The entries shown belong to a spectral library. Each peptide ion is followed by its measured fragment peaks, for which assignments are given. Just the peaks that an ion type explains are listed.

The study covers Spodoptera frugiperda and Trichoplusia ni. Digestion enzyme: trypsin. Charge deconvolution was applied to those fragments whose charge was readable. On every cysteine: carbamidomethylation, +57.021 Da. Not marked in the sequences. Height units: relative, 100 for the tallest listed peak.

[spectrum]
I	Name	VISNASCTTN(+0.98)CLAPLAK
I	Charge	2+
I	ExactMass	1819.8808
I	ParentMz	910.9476
(185.166,34) "a2+"
(202.082,10) "int(SN)"
(213.160,7) "b2+"
(218.151,11) "y2+"
(273.120,26) "int(SNA)"
(282.182,10) "b3-H2O+"
(428.286,100) "y4+"
(485.275,7) "b5+"
(499.322,10) "y5+"
(772.441,11) "y7+"
(887.461,20) "y8+"
(988.522,9) "y9+"
(1336.618,20) "y12+"
Reliability: 0.98

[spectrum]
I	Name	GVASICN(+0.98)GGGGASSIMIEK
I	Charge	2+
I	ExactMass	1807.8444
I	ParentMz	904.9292
(129.103,58) "a2+"
(130.086,6) "y1-NH3+"
(147.113,27) "y1+"
(157.097,30) "b2+"
(228.134,29) "b3+"
(276.154,16) "y2+"
(297.155,53) "b4-H2O+"
(315.167,27) "b4+"
(389.238,16) "y3+"
(410.241,9) "b5-H2O+"
(502.267,14) "y4-H2O+"
(520.280,43) "y4+"
(807.430,13) "y7+"
(992.505,29) "y10+"
(1049.533,13) "y11+"
(1106.553,61) "y12+"
(1221.583,56) "y13+"
(1381.610,100) "y14+"
(1494.688,10) "y15+"
Reliability: 0.98